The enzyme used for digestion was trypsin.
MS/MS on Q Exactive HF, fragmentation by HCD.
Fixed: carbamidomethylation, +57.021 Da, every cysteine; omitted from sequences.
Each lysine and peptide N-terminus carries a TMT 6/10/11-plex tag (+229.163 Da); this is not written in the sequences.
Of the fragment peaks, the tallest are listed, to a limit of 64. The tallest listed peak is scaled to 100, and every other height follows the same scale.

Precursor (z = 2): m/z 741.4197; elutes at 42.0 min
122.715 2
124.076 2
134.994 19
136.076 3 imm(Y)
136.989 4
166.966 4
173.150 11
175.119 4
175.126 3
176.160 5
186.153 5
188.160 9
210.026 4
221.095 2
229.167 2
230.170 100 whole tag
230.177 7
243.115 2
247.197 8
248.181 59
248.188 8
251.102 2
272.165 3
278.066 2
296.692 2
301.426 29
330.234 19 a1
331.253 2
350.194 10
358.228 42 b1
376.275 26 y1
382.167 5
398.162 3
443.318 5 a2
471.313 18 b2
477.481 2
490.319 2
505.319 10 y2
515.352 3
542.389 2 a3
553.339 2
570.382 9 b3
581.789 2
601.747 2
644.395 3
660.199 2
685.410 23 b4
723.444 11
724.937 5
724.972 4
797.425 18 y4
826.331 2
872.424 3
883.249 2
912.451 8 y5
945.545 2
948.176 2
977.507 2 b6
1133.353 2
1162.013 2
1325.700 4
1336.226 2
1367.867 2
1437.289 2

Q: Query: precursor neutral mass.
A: Mass (neutral) 1480.825 Da, computed as (m/z − 1.00728) × 2.

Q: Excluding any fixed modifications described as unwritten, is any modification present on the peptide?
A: No, none.

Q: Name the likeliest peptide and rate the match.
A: QLVDYEEK (very strong)

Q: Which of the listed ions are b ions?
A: b1, b2, b3, b4 and b6.

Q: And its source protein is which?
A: Vacuolar protein sorting-associated protein 53 homolog (Vps53, Q8CCB4), residues 294 to 301.

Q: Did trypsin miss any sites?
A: No.